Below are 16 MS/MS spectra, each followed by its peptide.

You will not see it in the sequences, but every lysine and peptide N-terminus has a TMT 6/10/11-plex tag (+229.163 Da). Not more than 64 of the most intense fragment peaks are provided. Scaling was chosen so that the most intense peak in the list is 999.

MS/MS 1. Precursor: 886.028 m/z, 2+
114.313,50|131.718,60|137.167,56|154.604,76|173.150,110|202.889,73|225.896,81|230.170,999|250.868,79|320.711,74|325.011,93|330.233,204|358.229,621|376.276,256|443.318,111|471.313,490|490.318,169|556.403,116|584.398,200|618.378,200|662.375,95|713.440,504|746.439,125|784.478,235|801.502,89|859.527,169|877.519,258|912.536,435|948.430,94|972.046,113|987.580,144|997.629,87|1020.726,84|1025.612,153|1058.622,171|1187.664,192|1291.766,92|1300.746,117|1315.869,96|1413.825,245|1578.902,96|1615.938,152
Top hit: QLLEAQLQQNK
Estimated probability: 99%
Modifications: only the fixed ones
Elemental formula: C72[13C]8H137N19[15N]2O23
Cleavages seen: 10 of 10
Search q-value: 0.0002
Precursor neutral mass: 1770.041 Da
Order taken from the database: none
Annotation: tag ion at 230.170 | b1 at 358.229 | b4 at 713.440 | b2 at 471.313 | b6 at 912.536 | precursor-NH3 2+ at 877.519 | y1 at 376.276 | y10 at 1413.825 | b5 at 784.478 | a1 at 330.233 | y3 at 618.378 | b3 at 584.398 | y8 at 1187.664 | y7 at 1058.622 | y5 at 859.527 | y2 at 490.318 | b7 at 1025.612 | y6 at 987.580 | y4 at 746.439 | y9 at 1300.746 | a3 at 556.403 | a2 at 443.318 | a7 at 997.629

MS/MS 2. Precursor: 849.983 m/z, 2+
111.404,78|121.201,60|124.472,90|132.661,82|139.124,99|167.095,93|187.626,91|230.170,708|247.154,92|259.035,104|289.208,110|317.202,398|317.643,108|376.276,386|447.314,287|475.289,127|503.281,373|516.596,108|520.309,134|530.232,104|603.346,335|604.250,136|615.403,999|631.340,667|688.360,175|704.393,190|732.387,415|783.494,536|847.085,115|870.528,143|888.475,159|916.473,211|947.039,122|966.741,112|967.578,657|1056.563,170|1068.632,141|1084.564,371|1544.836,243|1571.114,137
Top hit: SWQTPSPAPAAK
Estimated probability: 99%
Modifications: only the fixed ones
Elemental formula: C72[13C]8H125N17[15N]2O21
Cleavages seen: 9 of 11
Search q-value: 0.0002
Protein match: C2 calcium dependent domain containing 2 (C2CD2, A0A8C0TU38)
Position in protein: 393-404
Precursor neutral mass: 1697.951 Da
Order taken from the database: P7-A8, P9-A10
Annotation: y4 at 615.403 | tag ion at 230.170 | b3 at 631.340 | y8 at 967.578 | y6 at 783.494 | b4 at 732.387 | b1 at 317.202 | y1 at 376.276 | b2 at 503.281 | b8 at 1084.564 | a3 at 603.346 | y2 at 447.314 | b6 at 916.473 | a4 at 704.393 | a8 at 1056.563 | a6 at 888.475 | y7 at 870.528 | y9 at 1068.632 | a2 at 475.289 | a1 at 289.208

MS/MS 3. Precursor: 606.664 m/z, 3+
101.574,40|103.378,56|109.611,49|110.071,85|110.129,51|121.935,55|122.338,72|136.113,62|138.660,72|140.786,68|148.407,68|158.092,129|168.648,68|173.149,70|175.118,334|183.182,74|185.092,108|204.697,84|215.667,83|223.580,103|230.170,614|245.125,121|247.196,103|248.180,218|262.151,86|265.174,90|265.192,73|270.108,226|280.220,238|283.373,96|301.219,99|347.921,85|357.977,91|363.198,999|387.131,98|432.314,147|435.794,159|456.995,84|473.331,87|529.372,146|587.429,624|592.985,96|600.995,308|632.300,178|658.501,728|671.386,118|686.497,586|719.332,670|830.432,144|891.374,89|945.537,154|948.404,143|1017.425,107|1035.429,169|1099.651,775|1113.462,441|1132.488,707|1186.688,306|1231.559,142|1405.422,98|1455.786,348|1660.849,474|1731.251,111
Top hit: KVPSGGDSPGDTSR
Estimated probability: 99%
Modifications: only the fixed ones
Elemental formula: C70[13C]8H130N20[15N]2O27
Cleavages seen: 10 of 13
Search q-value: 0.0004
Precursor neutral mass: 1816.970 Da
Order taken from the database: G6-D7, P9-D11
Annotation: y3 at 363.198 | b7 at 1099.651 | a2 at 658.501 | y12 at 1132.488 | y7 at 719.332 | b1 at 587.429 | tag ion at 230.170 | b2 at 686.497 | b11 at 1455.786 | y1 at 175.118 | b8 at 1186.688 | internal PGD at 270.108 | y6 at 632.300 | y11 at 1035.429 | b4 2+ at 435.794 | y10 at 948.404 | y13 at 1231.559 | y1-NH3 at 158.092 | y2-NH3 at 245.125 | internal PS at 185.092 | y11-H2O at 1017.425 | y9 at 891.374 | y2 at 262.151

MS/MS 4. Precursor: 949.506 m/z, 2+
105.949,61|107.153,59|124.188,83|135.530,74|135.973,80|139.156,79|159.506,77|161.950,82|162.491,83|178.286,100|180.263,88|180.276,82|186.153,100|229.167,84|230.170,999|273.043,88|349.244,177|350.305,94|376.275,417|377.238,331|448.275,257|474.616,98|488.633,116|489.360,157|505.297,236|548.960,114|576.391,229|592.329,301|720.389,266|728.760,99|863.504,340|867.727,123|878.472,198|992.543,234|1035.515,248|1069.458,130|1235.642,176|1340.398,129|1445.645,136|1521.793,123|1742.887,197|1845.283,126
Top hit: FAGSAGWEGTESLK
Estimated probability: 99%
Modifications: only the fixed ones
Elemental formula: C80[13C]8H134N18[15N]2O26
Cleavages seen: 11 of 13
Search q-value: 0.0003
Protein match: IK cytokine (IK, A0A8C0MFM1)
Position in protein: 404-417
Precursor neutral mass: 1896.997 Da
Order taken from the database: G9-E11
Annotation: tag ion at 230.170 | y1 at 376.275 | y6 at 863.504 | b1 at 377.238 | b4 at 592.329 | b6 at 720.389 | b2 at 448.275 | b8 at 1035.515 | b3 at 505.297 | y7 at 992.543 | y3 at 576.391 | a1 at 349.244 | y9 at 1235.642 | y2 at 489.360

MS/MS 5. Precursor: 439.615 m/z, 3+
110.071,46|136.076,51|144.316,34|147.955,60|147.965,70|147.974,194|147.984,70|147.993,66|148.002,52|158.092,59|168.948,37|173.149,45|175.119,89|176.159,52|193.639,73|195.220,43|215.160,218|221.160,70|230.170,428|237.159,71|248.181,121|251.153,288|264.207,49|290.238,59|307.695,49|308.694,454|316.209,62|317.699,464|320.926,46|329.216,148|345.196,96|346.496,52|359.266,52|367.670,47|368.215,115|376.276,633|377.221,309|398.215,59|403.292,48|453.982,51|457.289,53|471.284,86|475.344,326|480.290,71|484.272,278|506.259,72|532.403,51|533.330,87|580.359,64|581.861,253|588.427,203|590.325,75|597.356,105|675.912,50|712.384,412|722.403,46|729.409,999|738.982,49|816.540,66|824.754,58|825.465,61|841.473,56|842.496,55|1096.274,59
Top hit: RDLDLVK
Estimated probability: 99%
Modifications: only the fixed ones
Elemental formula: C53[13C]8H107N13[15N]2O16
Cleavages seen: 6 of 6
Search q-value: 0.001
Protein match: Actin cross-linking family 7 (MACF1, A0A8C0TGK1)
Position in protein: 1115-1121
Precursor neutral mass: 1315.823 Da
Order taken from the database: none
Annotation: b4 at 729.409 | y1 at 376.276 | tag ion at 230.170 | b4-NH3 at 712.384 | y2 at 475.344 | b2 2+ at 251.153 | b2-NH3 at 484.272 | y3 at 588.427 | b3-NH3 at 597.356 | b6 2+ at 471.284 | b1 2+ at 193.639 | y5 at 816.540 | b5-NH3 at 825.465 | b5 at 842.496 | b3 2+ at 307.695

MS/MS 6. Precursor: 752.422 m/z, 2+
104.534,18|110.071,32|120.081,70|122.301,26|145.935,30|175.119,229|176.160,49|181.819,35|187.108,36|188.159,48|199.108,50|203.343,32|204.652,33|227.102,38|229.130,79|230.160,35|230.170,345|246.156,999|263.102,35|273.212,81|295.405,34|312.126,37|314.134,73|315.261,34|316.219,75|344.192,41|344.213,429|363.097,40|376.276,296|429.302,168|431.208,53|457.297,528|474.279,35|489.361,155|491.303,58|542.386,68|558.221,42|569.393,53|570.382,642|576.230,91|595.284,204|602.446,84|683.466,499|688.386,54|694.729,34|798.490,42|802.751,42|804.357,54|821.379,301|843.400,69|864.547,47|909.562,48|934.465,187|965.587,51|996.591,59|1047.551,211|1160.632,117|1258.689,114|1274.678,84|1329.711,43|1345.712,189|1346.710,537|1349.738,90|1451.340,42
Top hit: NLILPESFDAR
Estimated probability: 99%
Modifications: only the fixed ones
Elemental formula: C65[13C]4H111N16[15N]O20
Cleavages seen: 8 of 10
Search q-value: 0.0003
Precursor neutral mass: 1502.829 Da
Order taken from the database: P5-E6, F8-D9
Annotation: y2 at 246.156 | b3 at 570.382 | b2 at 457.297 | b4 at 683.466 | b1 at 344.213 | tag ion at 230.170 | y7 at 821.379 | y1 at 175.119 | y9 at 1047.551 | y5 at 595.284 | y8 at 934.465 | a2 at 429.302 | y10 at 1160.632 | b9 at 1258.689 | internal PESFD at 576.230 | y2-NH3 at 229.130 | a1 at 316.219 | internal PES at 314.134 | immonium F at 120.081 | a3 at 542.386 | b7 at 996.591 | y7-NH3 at 804.357 | internal PE-CO at 199.108 | b6 at 909.562 | internal PE at 227.102 | internal FD at 263.102

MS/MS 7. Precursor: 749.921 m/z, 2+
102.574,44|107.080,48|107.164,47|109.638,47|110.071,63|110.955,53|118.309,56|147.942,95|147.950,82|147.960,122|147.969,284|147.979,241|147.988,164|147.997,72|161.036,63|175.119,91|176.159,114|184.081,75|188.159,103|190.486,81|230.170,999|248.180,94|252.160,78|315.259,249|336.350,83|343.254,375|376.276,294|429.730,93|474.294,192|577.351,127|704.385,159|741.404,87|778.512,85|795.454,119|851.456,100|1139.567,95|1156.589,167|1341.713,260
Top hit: IMTEFANSK
Estimated probability: 98%
Modifications: only the fixed ones
Elemental formula: C61[13C]8H113N13[15N]2O19S
Cleavages seen: 6 of 8
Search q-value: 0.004
Protein match: Syncytin-Car1 (CAR1, A0A8C0M2D7)
Position in protein: 126-134
Precursor neutral mass: 1497.827 Da
Order taken from the database: T3-E4, N7-S8
Annotation: tag ion at 230.170 | b1 at 343.254 | y1 at 376.276 | a1 at 315.259 | b2 at 474.294 | y8 at 1156.589 | b4 at 704.385 | y3 at 577.351 | y5 at 795.454 | b5 at 851.456 | y8-NH3 at 1139.567 | precursor-NH3 2+ at 741.404

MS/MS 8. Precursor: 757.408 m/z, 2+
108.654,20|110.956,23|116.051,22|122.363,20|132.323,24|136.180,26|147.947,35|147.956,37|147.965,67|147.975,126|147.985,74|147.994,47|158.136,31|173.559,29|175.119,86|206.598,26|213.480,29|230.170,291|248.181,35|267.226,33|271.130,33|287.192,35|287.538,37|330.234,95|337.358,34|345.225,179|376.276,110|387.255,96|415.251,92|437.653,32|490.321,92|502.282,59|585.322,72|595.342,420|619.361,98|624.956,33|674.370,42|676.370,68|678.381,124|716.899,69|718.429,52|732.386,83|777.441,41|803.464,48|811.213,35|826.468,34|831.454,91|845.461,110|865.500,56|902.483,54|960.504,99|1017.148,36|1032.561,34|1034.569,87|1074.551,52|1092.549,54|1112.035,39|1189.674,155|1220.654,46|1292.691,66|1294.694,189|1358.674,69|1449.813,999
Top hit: GQSM[Oxidation]FVENK
Estimated probability: 90%
Modifications: oxidation on M4
Elemental formula: C60[13C]8H110N14[15N]2O20S
Cleavages seen: 8 of 8
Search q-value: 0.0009
Precursor neutral mass: 1512.801 Da
Order taken from the database: none
Annotation: tag ion at 230.170 | y1 at 376.276 | b7-CH4SO at 960.504 | y3 at 619.361 | a2 at 387.255 | y2 at 490.321 | b2 at 415.251 | b6-CH4SO at 831.454 | b5-CH4SO at 732.386 | b4-CH4SO at 585.322 | b3 at 502.282 | y5 at 865.500 | y4 at 718.429 | b1 at 287.192

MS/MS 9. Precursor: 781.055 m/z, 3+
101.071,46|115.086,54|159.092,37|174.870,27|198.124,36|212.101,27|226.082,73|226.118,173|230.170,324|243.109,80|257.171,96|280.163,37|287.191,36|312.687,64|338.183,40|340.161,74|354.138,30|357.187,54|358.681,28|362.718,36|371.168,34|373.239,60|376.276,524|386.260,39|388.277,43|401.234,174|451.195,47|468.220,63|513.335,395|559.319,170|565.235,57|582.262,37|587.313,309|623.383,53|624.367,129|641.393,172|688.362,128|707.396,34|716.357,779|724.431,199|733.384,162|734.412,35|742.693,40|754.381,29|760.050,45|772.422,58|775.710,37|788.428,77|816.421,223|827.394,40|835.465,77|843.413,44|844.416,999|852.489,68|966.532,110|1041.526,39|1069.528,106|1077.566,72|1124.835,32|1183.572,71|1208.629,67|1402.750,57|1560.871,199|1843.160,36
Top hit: GNWEQPQNQNQM[Oxidation]QHK
Estimated probability: 99%
Modifications: oxidation on M12
Elemental formula: C93[13C]8H155N29[15N]2O31S
Cleavages seen: 11 of 14
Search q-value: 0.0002
Protein match: Ubiquitin associated protein 2 like (UBAP2L, A0A8C0P5M4)
Position in protein: 12-26
Precursor neutral mass: 2340.143 Da
Order taken from the database: P6-Q7, Q9-Q11
Annotation: b5 at 844.416 | b4 at 716.357 | y1 at 376.276 | y2 at 513.335 | tag ion at 230.170 | b3 at 587.313 | a5 at 816.421 | y4-CH4SO at 724.431 | b2 at 401.234 | internal QP at 226.118 | y3 at 641.393 | a3 at 559.319 | y3-NH3 at 624.367 | a4 at 688.362 | y6-CH4SO at 966.532 | b7 at 1069.528 | y2 2+ at 257.171 | internal QN at 243.109 | y4 at 788.428 | internal PQN at 340.161 | b8 at 1183.572 | y5-CH4SO at 852.489 | y8-CH4SO at 1208.629 | y3-NH3 2+ at 312.687 | internal QPQN at 468.220 | a2 at 373.239 | y3-H2O at 623.383 | immonium Q at 101.071 | b5-NH3 at 827.394 | a7 at 1041.526 | immonium W at 159.092 | internal PQNQN at 582.262 | b1 at 287.191 | internal QP-CO at 198.124 | internal QNQ at 371.168

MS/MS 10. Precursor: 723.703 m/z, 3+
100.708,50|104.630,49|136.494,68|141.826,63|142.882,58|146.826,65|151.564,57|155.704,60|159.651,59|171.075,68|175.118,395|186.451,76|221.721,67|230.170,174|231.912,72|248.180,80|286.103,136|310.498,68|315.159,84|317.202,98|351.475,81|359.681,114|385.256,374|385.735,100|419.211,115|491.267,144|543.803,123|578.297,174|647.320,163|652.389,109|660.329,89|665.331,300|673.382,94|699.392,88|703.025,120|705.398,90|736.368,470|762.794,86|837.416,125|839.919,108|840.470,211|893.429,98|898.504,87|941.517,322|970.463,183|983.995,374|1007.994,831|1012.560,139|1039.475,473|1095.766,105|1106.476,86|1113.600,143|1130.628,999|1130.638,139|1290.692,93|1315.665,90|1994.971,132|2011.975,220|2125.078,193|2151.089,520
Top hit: SSSSSATSDTATSTQRPLR
Estimated probability: 99%
Modifications: only the fixed ones
Elemental formula: C83[13C]4H150N27[15N]O36
Cleavages seen: 10 of 18
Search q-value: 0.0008
Protein match: RNA-binding protein 15 (RBM15, A0A8C0NR66)
Position in protein: 871-889
Precursor neutral mass: 2168.087 Da
Order taken from the database: S8-D9, T10-S13, T14-R16, P17-L18
Annotation: y10 at 1130.628 | b9 at 1039.475 | b6 at 736.368 | y1 at 175.118 | y3 at 385.256 | y8-NH3 at 941.517 | b5 at 665.331 | y7-NH3 at 840.470 | b4 at 578.297 | tag ion at 230.170 | b5-H2O at 647.320 | b3 at 491.267 | y10-NH3 at 1113.600 | y9-NH3 at 1012.560 | b18 at 1994.971 | b7 at 837.416 | y5-NH3 at 652.389 | y16 2+ at 839.919 | y6 2+ at 385.735 | b1 at 317.202 | y12-NH3 at 1315.665

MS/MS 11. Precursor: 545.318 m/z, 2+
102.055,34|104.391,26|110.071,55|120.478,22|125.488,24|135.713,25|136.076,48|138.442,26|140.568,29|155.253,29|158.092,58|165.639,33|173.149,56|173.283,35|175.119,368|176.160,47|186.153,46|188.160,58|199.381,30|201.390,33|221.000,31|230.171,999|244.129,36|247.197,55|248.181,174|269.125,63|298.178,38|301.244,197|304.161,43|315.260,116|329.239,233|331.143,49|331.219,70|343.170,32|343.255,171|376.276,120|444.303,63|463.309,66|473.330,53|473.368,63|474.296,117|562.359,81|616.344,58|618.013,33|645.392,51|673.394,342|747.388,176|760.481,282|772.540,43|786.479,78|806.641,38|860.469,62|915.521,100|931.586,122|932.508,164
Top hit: IMAQIER
Estimated probability: 90%
Modifications: only the fixed ones
Elemental formula: C44[13C]4H85N12[15N]O13S
Cleavages seen: 5 of 6
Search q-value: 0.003
Precursor neutral mass: 1088.621 Da
Order taken from the database: A3-Q4
Annotation: tag ion at 230.171 | y1 at 175.119 | b4 at 673.394 | y6 at 747.388 | b1 at 343.255 | b2 at 474.296 | a1 at 315.260 | b6 at 915.521 | b5 at 786.479 | y1-NH3 at 158.092 | y5 at 616.344 | internal MAQ at 331.143 | y2 at 304.161 | immonium E at 102.055

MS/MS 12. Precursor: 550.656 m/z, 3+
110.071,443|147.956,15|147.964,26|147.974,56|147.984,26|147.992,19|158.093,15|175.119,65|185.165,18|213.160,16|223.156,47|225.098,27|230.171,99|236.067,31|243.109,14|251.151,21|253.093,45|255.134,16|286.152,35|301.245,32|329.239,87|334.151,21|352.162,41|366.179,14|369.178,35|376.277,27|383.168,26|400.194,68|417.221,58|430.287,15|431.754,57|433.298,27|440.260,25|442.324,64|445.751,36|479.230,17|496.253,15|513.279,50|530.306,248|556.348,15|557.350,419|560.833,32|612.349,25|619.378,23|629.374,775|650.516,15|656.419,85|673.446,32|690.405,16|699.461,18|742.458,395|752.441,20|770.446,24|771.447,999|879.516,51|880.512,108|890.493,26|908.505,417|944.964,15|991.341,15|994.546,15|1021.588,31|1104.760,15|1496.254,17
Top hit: VLDVDHIVLNQR
Estimated probability: 99%
Modifications: only the fixed ones
Elemental formula: C70[13C]4H125N20[15N]O21
Cleavages seen: 10 of 11
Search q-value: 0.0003
Protein match: RNA-binding protein 34 (RBM34, A0A8C0MDS3)
Position in protein: 155-166
Precursor neutral mass: 1648.946 Da
Order taken from the database: N10-Q11
Annotation: b5 at 771.447 | y5 at 629.374 | immonium H at 110.071 | b3 at 557.350 | b6 at 908.505 | y6 at 742.458 | y4 at 530.306 | a6 at 880.512 | tag ion at 230.171 | b1 at 329.239 | b4 at 656.419 | y3-NH3 at 400.194 | y1 at 175.119 | b2 at 442.324 | y3 at 417.221 | y7 at 879.516 | y4-NH3 at 513.279 | internal HI-CO at 223.156 | internal DH at 253.093 | internal VDH at 352.162 | b6-H2O 2+ at 445.751 | y2-NH3 at 286.152 | b8 2+ at 560.833 | a1 at 301.245 | b7 at 1021.588 | internal DH-CO at 225.098 | b6-H2O at 890.493 | y5-NH3 at 612.349 | y7 2+ at 440.260 | internal HI at 251.151 | internal IV-CO at 185.165 | internal IV at 213.160 | y1-NH3 at 158.093 | y8 at 994.546 | internal NQ at 243.109 | internal DHI at 366.179

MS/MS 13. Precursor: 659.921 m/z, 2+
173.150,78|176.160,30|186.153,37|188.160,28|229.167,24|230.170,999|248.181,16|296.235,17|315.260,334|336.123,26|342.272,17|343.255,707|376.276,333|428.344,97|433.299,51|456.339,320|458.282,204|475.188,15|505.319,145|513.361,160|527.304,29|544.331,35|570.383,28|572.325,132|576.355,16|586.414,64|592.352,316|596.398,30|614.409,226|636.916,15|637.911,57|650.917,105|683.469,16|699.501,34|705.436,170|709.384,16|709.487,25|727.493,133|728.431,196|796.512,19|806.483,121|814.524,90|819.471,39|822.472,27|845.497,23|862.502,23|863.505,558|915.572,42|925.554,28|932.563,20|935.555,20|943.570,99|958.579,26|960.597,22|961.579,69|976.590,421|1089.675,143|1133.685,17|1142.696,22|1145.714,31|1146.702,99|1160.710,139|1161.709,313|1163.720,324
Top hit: LIGTLSEK
Estimated probability: 99%
Modifications: only the fixed ones
Elemental formula: C54[13C]8H109N11[15N]2O17
Cleavages seen: 7 of 7
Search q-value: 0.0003
Protein match: Cytoskeleton-associated protein 5 (CKAP5, A0A8C0SED4)
Position in protein: 1404-1411
Precursor neutral mass: 1317.827 Da
Order taken from the database: none
Annotation: tag ion at 230.170 | b1 at 343.255 | y6 at 863.505 | y7 at 976.590 | a1 at 315.260 | y1 at 376.276 | b2 at 456.339 | y3 at 592.352 | b4 at 614.409 | y4 at 705.436 | b3 at 513.361 | y2 at 505.319 | b5 at 727.493 | y5 at 806.483 | precursor-H2O 2+ at 650.917 | b7 at 943.570 | a2 at 428.344 | b6 at 814.524 | a4 at 586.414 | a7 at 915.572 | a5 at 699.501 | b4-H2O at 596.398 | b7-H2O at 925.554 | y7-H2O at 958.579 | b5-H2O at 709.487 | y6-H2O at 845.497 | b6-H2O at 796.512

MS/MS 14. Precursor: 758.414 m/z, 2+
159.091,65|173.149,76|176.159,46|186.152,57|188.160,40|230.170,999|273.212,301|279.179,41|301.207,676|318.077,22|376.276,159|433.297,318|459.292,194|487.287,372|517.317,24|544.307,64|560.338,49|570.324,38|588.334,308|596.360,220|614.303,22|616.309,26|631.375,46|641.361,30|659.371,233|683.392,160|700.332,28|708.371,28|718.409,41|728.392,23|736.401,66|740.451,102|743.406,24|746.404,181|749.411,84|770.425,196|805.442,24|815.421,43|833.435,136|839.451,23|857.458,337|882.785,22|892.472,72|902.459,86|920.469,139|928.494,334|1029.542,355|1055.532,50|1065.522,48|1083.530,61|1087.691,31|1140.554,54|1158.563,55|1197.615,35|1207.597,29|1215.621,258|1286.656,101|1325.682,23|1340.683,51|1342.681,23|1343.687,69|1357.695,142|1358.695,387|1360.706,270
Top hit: AWTASSSYGK
Estimated probability: 99%
Modifications: only the fixed ones
Elemental formula: C63[13C]8H108N14[15N]2O20
Cleavages seen: 9 of 9
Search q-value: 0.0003
Precursor neutral mass: 1514.813 Da
Order taken from the database: none
Annotation: tag ion at 230.170 | b1 at 301.207 | b2 at 487.287 | y8 at 1029.542 | y6 at 857.458 | y7 at 928.494 | y2 at 433.297 | b3 at 588.334 | a1 at 273.212 | y9 at 1215.621 | b4 at 659.371 | y3 at 596.360 | y5 at 770.425 | a2 at 459.292 | b5 at 746.404 | y4 at 683.392 | y1 at 376.276 | b7 at 920.469 | b6 at 833.435 | b7-H2O at 902.459 | precursor-H2O 2+ at 749.411 | a7 at 892.472 | immonium W at 159.091 | b8 at 1083.530 | b9 at 1140.554 | a8 at 1055.532 | a3 at 560.338 | b8-H2O at 1065.522 | a4 at 631.375 | b6-H2O at 815.421 | a5 at 718.409 | b3-H2O at 570.324 | y9-H2O at 1197.615 | b4-H2O at 641.361 | a6 at 805.442 | y6-H2O at 839.451 | b5-H2O at 728.392

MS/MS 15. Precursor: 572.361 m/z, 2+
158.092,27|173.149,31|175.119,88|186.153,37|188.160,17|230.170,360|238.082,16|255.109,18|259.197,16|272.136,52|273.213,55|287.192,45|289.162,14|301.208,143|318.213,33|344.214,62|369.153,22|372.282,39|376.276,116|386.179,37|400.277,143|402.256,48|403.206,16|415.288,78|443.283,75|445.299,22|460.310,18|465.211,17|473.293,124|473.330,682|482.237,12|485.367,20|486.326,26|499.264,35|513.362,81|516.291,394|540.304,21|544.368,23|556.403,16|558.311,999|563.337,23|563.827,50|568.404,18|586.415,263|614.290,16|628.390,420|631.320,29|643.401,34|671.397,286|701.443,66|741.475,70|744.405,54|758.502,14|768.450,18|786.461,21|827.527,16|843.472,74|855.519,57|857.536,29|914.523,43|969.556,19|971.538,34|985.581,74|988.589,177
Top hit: GGVDIPK
Estimated probability: 99%
Modifications: only the fixed ones
Elemental formula: C46[13C]8H92N10[15N]2O14
Cleavages seen: 6 of 6
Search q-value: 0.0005
Precursor neutral mass: 1142.707 Da
Order taken from the database: none
Annotation: b4 at 558.311 | y2 at 473.330 | tag ion at 230.170 | b5 at 671.397 | y3 at 586.415 | y1 at 376.276 | a3 at 415.288 | b3 at 443.283 | y4 at 701.443 | b2 at 344.214 | b1 at 287.192 | a5 at 643.401 | y6 at 857.536 | b4-H2O at 540.304 | b6 at 768.450 | y3-H2O at 568.404 | a1 at 259.197

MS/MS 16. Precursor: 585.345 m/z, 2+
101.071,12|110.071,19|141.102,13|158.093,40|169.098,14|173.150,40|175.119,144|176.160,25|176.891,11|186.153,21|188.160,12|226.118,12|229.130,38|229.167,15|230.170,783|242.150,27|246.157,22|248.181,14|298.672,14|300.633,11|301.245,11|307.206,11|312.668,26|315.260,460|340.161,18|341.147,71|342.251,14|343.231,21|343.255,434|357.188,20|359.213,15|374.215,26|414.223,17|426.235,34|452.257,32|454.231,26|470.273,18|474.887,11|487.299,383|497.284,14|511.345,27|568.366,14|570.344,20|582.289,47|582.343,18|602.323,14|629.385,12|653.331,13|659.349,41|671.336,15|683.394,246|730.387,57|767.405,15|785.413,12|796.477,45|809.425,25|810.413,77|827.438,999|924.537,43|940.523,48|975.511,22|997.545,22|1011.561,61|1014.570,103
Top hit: IPAGDLQAR
Estimated probability: 99%
Modifications: only the fixed ones
Elemental formula: C48[13C]4H89N14[15N]O15
Cleavages seen: 8 of 8
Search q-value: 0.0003
Protein match: Anaphase-promoting complex subunit 2 (TPRN, A0A8C0MAY9)
Position in protein: 345-353
Precursor neutral mass: 1168.675 Da
Order taken from the database: none
Annotation: y8 at 827.438 | tag ion at 230.170 | a1 at 315.260 | b1 at 343.255 | y4 at 487.299 | b5 at 683.394 | y1 at 175.119 | y8-NH3 at 810.413 | internal PAGD at 341.147 | y7 at 730.387 | internal PAGDLQ at 582.289 | b6 at 796.477 | b7 at 924.537 | y6 at 659.349 | y1-NH3 at 158.093 | y2-NH3 at 229.130 | internal LQ at 242.150 | b3 at 511.345 | y3 at 374.215 | internal PAGDL at 454.231 | y8-H2O at 809.425 | y2 at 246.157 | y3-NH3 at 357.188 | y4-NH3 at 470.273 | y8 2+ at 414.223 | internal PA at 169.098 | b4 at 568.366 | y5 at 602.323 | internal PA-CO at 141.102 | internal PAG at 226.118 | immonium Q at 101.071

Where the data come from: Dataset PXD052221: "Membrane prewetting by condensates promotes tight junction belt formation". Organism of origin: Canis lupus familiaris. Proteins were cut into peptides with trypsin. MS instrument: Orbitrap Fusion Lumos.